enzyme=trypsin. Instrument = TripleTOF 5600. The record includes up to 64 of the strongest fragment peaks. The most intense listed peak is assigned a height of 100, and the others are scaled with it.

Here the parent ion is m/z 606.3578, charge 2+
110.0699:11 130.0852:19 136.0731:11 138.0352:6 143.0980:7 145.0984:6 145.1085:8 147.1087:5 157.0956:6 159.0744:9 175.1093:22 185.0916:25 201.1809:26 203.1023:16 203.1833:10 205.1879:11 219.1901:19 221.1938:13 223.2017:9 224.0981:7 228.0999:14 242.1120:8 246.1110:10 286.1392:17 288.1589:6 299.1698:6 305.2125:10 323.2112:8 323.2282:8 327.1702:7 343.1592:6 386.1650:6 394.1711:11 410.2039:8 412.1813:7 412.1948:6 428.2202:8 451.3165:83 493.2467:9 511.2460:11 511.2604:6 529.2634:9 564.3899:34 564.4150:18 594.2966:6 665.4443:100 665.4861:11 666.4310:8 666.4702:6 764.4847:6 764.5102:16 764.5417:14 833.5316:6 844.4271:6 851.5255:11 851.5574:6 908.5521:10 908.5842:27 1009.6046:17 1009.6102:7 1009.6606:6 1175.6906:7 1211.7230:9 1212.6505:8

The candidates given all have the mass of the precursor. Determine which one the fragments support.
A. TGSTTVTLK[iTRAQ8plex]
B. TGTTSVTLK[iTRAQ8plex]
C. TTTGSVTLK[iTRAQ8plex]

Option C: TTTGSVTLK[iTRAQ8plex].

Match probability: 99%
Marked peaks:
665.4443 y3
451.3165 y1
908.5842 y6
185.0916 b2-H2O
175.1093 a2
286.1392 b3-H2O
764.5102 y4
203.1023 b2
305.2125 cleaved tag
159.0744 TG internal
529.2634 b6-H2O
1009.6102 y7
833.5316 y5-H2O
851.5574 y5
343.1592 b4-H2O